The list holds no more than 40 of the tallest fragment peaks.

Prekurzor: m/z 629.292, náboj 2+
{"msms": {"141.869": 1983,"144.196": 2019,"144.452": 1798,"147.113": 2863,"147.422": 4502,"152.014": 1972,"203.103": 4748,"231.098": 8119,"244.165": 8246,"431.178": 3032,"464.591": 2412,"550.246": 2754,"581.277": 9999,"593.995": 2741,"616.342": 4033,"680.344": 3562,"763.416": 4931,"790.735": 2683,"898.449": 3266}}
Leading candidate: TEEAFVTSAM(ox)R
Probability correct: 99%
Runners-up: none close
Chemical formula: C52H84N14O20S
Protein match: Uncharacterized protein LOC113502786 isoform X1 (LOC113502786, A0A7E5WHV9)
Species: Trichoplusia ni
Measured neutral mass: 1256.569 Da
Assigned peaks: a(2)+ at 203.103, b(2)+ at 231.098, b(4)+ at 431.178, y(5)+ at 581.277, y(6)-CH4SO+ at 616.342, y(6)+ at 680.344, y(7)-CH4SO+ at 763.416, y(8)+ at 898.449

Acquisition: Species in the dataset: Spodoptera frugiperda and Trichoplusia ni. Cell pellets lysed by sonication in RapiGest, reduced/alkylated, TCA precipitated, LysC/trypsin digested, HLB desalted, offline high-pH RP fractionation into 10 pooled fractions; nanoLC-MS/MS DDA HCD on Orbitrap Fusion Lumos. Sample conditions: strain: High Five; material: cells; extract: tryptic peptides, high pH reversed-phase prefractionated; method: MaxQuant Andromeda peak list, HCD FTMS. The sample was digested using trypsin. Processing: isotope clusters collapsed and converted to charge 1; other peaks left as measured.